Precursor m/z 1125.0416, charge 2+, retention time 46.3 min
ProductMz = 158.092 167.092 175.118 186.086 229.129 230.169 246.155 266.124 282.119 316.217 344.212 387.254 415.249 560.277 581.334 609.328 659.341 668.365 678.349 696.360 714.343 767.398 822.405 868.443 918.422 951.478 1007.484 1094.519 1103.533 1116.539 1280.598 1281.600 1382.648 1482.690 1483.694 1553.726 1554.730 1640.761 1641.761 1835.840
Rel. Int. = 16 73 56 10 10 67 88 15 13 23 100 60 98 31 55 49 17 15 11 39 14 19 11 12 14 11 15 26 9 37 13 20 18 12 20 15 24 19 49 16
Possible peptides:
* (+229.16)-NAH(+57.02)SATTWSGQYVGGAEAR: strong, 90%
PTMs: a TMT 6/10/11-plex tag on the N-terminus and carbamidomethylation on H3; Molecular formula: C93[13C]4H146N29[15N]O32; Calculated mass: 2248.0824 Da; Precursor error: -6.1 ppm; Organism: Streptomyces avidinii; Observed mass: 2248.069 Da
Peaks accounted for: 158.09 (y_1-NH3) | 175.12 (y_1) | 186.09 (int GQ) | 229.13 (y_2-NH3) | 230.17 (cleaved tag) | 246.16 (y_2) | 266.12 (int AH(+57.02)) | 282.12 (int H(+57.02)S) | 316.22 (a_1) | 344.21 (b_1) | 387.25 (a_2) | 415.25 (b_2) | 560.28 (y_6) | 581.33 (a_3) | 609.33 (b_3) | 659.34 (y_7) | 668.37 (a_4) | 678.35 (b_4-H2O) | 696.36 (b_4) | 714.34 (b_11++) | 767.40 (b_5) | 822.41 (y_8) | 868.44 (b_6) | 951.48 (b_7-H2O) | 1007.48 (y_10) | 1094.52 (y_11) | 1116.54 (p-NH3++) | 1280.60 (y_12) | 1281.60 (y_12 isotope) | 1482.69 (y_14) | 1483.69 (y_14 isotope) | 1553.73 (y_15) | 1554.73 (y_15 isotope) | 1640.76 (y_16)

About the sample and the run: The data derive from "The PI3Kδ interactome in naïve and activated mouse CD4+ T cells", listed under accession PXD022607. The specimen is from Mus musculus. Proteins were subjected to digestion with trypsin. Acquired on Q Exactive Plus with HCD.